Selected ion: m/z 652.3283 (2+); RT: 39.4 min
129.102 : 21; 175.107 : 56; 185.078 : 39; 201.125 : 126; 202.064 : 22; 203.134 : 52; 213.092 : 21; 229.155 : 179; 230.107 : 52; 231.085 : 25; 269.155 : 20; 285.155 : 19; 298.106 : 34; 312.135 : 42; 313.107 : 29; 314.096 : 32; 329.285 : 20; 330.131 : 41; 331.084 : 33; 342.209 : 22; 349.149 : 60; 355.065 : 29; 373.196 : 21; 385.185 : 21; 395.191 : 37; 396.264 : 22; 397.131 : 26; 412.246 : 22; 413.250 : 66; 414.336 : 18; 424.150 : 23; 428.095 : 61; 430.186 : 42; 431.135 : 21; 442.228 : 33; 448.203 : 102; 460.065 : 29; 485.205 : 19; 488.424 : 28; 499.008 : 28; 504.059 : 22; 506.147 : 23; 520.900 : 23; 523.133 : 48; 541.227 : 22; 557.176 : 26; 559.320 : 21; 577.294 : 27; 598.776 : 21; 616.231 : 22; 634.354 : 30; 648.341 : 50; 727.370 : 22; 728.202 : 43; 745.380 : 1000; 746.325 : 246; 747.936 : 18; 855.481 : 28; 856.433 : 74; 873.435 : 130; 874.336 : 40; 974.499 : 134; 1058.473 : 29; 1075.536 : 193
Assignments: y5 (577.294), y6 +A (648.341), y7 +P (745.380), y7^2 (373.196), y8 +Q (873.435), y9 +T (974.499), y10 +T (1075.536), b7 (727.370), b8 +E (856.433), y10-17 (1058.473), a2 (201.125)
What it could be:
1. VETTQPAEVSSR, probability 0.99
PTMs: none
Elemental formula: C53H90N16O22
Monoisotopic mass: 1302.6416 Da
Intensity explained: 47%
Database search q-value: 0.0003
Protein: O-fucosyltransferase family protein (LOC101263823, A0A3Q7GYA8)

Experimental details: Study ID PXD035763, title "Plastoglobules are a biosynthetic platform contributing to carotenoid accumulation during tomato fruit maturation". Sample species: Solanum lycopersicum. Recorded for this sample: strain: Micro-Tom; material: fruit plastoglobules. For digestion, trypsin was used. Spectrometer: Orbitrap Exploris 480.